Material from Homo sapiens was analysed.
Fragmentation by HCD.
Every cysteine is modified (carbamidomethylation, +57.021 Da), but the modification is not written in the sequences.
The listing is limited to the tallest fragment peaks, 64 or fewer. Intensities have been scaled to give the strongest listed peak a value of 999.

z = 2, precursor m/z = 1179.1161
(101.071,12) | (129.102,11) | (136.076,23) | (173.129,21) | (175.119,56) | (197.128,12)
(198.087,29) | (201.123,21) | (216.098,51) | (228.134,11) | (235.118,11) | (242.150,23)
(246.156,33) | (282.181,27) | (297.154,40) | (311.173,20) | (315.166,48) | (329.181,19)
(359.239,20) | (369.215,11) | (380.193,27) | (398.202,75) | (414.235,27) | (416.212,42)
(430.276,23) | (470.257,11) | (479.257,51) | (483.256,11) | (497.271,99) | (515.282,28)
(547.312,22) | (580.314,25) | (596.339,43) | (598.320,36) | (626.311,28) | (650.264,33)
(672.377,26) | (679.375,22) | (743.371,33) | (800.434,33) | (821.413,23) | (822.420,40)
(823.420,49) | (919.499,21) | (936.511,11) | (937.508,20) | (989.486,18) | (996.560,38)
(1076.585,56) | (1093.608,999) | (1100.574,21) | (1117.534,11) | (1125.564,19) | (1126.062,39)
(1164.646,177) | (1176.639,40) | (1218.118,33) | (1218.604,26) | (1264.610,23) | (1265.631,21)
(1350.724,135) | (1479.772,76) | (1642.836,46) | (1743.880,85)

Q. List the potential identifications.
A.
1. VSINTVTYEWAPPVQNQALAR (99%)

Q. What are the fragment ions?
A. 175.119 [y1], 246.156 [y2], 359.239 [y3], 430.276 [y4], 672.377 [y6], 800.434 [y7], 996.560 [y9], 1093.608 [y10], 547.312 [y10²⁺], 1164.646 [y11], 1350.724 [y12], 1479.772 [y13], 1642.836 [y14], 1743.880 [y15], 414.235 [b4], 515.282 [b5], 1264.610 [b11], 1076.585 [y10-NH3], 282.181 [b3-H2O], 497.271 [b5-H2O], 596.339 [b6-H2O], 989.486 [b9-H2O], 173.129 [SI-CO internal], 197.128 [PV internal], 198.087 [NT-H2O internal], 201.123 [SI internal], 216.098 [NT internal], 228.134 [IN internal], 297.154 [SIN-H2O internal], 311.173 [INT-H2O internal], 315.166 [SIN internal], 329.181 [INT internal], 416.212 [SINT internal], 101.071 [immonium Q], 136.076 [immonium Y]